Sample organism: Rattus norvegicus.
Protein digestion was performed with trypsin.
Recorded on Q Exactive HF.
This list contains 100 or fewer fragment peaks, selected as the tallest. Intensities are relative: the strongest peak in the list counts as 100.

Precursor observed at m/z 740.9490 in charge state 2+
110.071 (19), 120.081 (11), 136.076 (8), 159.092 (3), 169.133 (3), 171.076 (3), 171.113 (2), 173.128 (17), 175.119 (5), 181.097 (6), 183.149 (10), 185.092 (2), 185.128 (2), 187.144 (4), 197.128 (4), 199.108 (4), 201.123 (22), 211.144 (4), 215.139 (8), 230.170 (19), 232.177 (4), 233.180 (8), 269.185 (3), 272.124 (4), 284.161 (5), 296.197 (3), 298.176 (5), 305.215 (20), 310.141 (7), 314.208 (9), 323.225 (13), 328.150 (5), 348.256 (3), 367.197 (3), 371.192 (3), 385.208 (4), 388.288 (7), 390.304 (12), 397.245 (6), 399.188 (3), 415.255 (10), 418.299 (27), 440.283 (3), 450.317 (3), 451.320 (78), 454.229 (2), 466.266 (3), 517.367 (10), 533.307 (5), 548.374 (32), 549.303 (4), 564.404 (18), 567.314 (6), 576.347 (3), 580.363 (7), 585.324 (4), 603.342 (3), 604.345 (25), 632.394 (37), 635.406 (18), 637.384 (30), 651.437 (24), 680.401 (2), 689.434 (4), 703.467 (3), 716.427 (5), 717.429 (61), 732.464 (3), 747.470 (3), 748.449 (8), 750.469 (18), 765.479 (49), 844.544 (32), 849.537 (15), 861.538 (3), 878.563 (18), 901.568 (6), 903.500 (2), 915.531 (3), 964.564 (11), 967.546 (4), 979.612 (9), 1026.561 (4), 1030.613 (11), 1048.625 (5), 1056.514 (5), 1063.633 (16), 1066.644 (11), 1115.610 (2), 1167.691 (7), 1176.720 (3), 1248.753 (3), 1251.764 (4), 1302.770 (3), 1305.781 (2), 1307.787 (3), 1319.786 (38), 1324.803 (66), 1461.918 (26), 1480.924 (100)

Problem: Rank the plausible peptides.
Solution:
1) SLLTSTINSIK[TMTpro] | near certain

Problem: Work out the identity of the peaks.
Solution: a2+ at 173.128, b2+ at 201.123, b3-H2O+ at 296.197, cleaved tag at 305.215, b3+ at 314.208, b4-H2O+ at 397.245, b4+ at 415.255, y1+ at 451.320, y2+ at 564.404, b6-H2O+ at 585.324, y3+ at 651.437, y4-H2O+ at 747.470, y4-NH3+ at 748.449, y4+ at 765.479, y5-NH3+ at 861.538, y5+ at 878.563, y6+ at 979.612, y7-H2O+ at 1048.625, y7+ at 1066.644, y8+ at 1167.691

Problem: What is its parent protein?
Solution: Unconventional myosin-Va (Myo5a, Q9QYF3), residues 1504 to 1514.

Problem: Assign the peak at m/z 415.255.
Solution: m/z 415.255: b4+, the first 4 residues (SLLT), charge 1+.

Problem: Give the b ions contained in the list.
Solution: b2, b3 and b4.

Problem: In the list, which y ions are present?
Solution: y1, y2, y3, y4, y5, y6, y7 and y8.